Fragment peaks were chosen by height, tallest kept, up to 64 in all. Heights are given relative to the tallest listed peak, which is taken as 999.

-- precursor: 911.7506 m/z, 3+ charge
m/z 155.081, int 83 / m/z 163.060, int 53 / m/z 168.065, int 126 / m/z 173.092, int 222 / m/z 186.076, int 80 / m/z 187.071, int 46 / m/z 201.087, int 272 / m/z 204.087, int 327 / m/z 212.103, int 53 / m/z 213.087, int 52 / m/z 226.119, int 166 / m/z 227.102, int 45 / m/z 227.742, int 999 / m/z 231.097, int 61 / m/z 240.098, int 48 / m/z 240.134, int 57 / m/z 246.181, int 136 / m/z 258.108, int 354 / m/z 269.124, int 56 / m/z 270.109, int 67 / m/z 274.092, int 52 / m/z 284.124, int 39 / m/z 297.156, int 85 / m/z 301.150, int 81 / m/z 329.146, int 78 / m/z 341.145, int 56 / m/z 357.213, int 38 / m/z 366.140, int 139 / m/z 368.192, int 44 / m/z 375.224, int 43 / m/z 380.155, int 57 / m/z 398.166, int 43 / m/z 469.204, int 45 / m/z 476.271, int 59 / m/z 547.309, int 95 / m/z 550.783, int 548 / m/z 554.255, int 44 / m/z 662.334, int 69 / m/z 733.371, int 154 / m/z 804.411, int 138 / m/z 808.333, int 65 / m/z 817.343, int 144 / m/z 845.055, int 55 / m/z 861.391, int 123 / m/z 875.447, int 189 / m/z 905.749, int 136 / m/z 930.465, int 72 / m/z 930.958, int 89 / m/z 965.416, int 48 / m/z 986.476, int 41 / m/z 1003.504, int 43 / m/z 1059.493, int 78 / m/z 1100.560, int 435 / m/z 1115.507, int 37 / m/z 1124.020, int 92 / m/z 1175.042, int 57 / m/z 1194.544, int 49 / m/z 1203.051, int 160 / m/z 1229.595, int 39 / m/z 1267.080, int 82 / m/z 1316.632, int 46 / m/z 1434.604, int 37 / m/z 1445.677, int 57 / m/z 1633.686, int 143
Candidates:
#1 AEGAGTEEEGTQKESEPQAAADATEVK | 0.99
Mods: none
Explained intensity: 65%
Measured neutral mass: 2732.230 Da
Stretches of unproven order: A1-E2, G5-T6, E8-K13, V26-K27
Peak identities:
550.78: y11^2
1100.56: y11
258.11: b3
201.09: b2
173.09: a2
875.45: y9
226.12: int PQ
1203.05: y23^2
733.37: y7
817.34: b16^2
1633.69: b16
804.41: y8
905.75: precursor-H2O^3
246.18: y2
547.31: y5
1124.02: y21^2
297.16: int PQA
1267.08: y25^2
301.15: a4
1059.49: y20^2
329.15: b4
662.33: y6
808.33: b16-H2O^2
231.10: int TE
476.27: y4
1445.68: y14
845.06: y25^3
213.09: int TE-H2O
1194.54: y23-NH3^2
965.42: b19^2
240.10: b3-H2O
1316.63: y13
187.07: int EG
469.20: b6-H2O
227.10: int EP
368.19: int PQAA
554.26: int PQAAAD
1003.50: y10
375.22: y3
986.48: y10-NH3
1229.60: y12
357.21: y3-H2O
1115.51: y21-NH3^2

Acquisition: The protease used was trypsin. Precursor fragmentation: HCD.